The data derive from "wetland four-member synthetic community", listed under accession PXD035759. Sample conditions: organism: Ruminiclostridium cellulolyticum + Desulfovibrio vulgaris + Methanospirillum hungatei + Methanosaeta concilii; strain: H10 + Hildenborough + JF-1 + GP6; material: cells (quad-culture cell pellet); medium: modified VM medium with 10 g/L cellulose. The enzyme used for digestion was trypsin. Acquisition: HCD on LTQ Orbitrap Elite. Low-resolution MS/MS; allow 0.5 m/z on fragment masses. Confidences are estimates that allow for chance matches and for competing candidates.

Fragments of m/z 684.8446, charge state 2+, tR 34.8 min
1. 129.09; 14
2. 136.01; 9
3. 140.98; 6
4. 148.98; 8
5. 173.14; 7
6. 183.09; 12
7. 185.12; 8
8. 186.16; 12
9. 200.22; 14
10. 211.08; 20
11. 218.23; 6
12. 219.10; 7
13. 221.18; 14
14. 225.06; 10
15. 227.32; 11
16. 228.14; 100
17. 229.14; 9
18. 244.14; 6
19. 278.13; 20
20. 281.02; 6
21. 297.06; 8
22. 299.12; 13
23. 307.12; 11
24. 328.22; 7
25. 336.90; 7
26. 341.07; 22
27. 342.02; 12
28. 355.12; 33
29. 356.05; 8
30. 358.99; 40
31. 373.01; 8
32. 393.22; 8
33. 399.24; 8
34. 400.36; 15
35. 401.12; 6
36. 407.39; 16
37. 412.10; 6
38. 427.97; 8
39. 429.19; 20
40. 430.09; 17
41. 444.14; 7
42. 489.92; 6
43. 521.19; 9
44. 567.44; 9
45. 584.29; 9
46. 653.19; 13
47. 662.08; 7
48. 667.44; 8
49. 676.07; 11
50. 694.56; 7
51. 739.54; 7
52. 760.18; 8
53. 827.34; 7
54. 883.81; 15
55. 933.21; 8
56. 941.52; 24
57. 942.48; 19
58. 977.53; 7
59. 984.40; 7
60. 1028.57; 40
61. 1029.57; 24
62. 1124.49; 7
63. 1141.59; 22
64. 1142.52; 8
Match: LNISGTVYNEMK (prob. 99%)
Modified residues: none; Matched intensity: 44%; Taxon: Ruminiclostridium cellulolyticum; Measured neutral mass: 1367.675 Da; Cleavage: one end was not made by the enzyme; Order not shown by the fragments: L1-N2, G5-Y8, M11-K12
Ions assigned: b2 (228.14); y9 (1028.57); y9 M+1 (1029.57); y8 (941.52); b3 (341.07); y10 (1141.59); y2 (278.13); b2-NH3 (211.08); y3 (407.39); a4 (400.36); a2 (200.22); y1-H2O (129.09); parent-H2O^2 (676.07); y4 (521.19); imm Y (136.01); y10 M+1 (1142.52); y10-NH3 (1124.49)